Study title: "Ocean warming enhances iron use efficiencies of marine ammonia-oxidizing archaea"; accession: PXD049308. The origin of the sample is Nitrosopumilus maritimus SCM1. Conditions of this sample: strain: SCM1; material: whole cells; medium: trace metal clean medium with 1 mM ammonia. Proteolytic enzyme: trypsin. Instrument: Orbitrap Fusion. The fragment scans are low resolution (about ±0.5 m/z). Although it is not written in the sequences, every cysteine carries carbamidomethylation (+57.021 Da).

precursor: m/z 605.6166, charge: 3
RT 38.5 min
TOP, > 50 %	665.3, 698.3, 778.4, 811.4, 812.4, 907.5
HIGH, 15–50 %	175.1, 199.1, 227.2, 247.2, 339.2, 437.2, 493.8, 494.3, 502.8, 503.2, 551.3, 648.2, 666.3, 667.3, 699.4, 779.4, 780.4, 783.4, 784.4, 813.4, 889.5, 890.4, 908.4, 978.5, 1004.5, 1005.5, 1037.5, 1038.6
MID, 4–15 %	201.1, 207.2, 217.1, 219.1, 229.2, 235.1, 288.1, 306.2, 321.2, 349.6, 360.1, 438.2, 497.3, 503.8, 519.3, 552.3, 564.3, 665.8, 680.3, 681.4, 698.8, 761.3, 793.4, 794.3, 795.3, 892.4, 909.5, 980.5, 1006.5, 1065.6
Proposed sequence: NSHPFDLPELNNMMR (0.99)
Modifications: none; Theoretical neutral mass: 1813.8240 Da; Precursor error: +2.2 ppm; Matched intensity: 59%; Bonds covered: 10 of 14; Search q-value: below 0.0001; Protein match: Beta-lactamase domain protein (Nmar_1539, A9A4Y1); Species: Nitrosopumilus maritimus; Precursor neutral mass: 1813.828 Da; Residues whose order the peaks leave open: N1-H3, P4-D6
Explained peaks:
811.4	b7
665.3	y5
778.4	y6
698.3	b6
812.4	b7 isotope
907.5	y7
1037.5	b9
502.8	y8++
339.2	b3
1004.5	y8
551.3	y4
779.4	y6 isotope
437.2	y3
1005.5	y8 isotope
890.4	b8-H2O or y7-NH3
889.5	y7-H2O
1038.6	b9 isotope
175.1	y1
321.2	b3-H2O
306.2	y2
552.3	y4 isotope
288.1	y2-H2O
680.3	b6-H2O
519.3	b9++
761.3	y6-NH3